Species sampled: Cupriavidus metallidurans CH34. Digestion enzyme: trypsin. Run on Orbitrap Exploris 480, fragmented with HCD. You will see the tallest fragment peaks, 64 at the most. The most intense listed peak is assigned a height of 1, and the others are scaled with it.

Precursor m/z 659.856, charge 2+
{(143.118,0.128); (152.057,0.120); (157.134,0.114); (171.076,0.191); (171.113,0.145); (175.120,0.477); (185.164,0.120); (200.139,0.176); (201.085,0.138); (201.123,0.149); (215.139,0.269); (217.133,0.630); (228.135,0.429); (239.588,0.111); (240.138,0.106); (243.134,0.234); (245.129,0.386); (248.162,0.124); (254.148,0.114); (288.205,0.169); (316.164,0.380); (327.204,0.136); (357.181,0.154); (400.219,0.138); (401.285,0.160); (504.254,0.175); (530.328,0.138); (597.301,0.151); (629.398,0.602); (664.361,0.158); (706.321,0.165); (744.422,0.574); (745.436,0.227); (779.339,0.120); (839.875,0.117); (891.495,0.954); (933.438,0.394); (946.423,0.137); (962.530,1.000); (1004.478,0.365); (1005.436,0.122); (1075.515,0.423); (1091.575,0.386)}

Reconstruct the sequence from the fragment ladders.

Precursor: m/z 659.856; charge: 2+; neutral mass: 1317.697 Da.

y ions: C-terminus first, starting mass water plus a proton (19.018):
y1 175.120: +156.102 = R
y2 288.205: +113.085 = L/I
y3 401.285: +113.080 = L/I
y4 530.328: +129.043 = E
y5 629.398: +99.070 = V
y6 744.422: +115.024 = D
y7 891.495: +147.073 = F
y8 962.530: +71.035 = A
y9 1091.575: +129.045 = E
Taking the last y ion from MH+ leaves 227.13 = a gap that could be A + R, or L/I + N, or Q + V

b fragments, read from the N-terminus, starting with one proton (1.007):
b? 228.135: +227.128 = a gap that could be A + R, or L/I + N, or Q + V
b? 357.181: +129.046 = E

Sequence with mass gaps: (227.128 Da)EAFDVELLR. Any L could be I.

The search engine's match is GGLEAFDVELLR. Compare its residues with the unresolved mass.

The gap of 227.128 is GGL, calculated 227.127.
The peptide's calculated mass is 1317.693 Da.

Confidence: confident
Assignments: int. GL-CO 143.118, int. GL 171.113, y1+ 175.120, a3+ 200.139, int. EA 201.085, int. LE-CO 215.139, b3+ 228.135, int. LE 243.134, y2+ 288.205, b4+ 357.181, y3+ 401.285, y4+ 530.328, y5+ 629.398, y6+ 744.422, y7+ 891.495, y8+ 962.530, y9+ 1091.575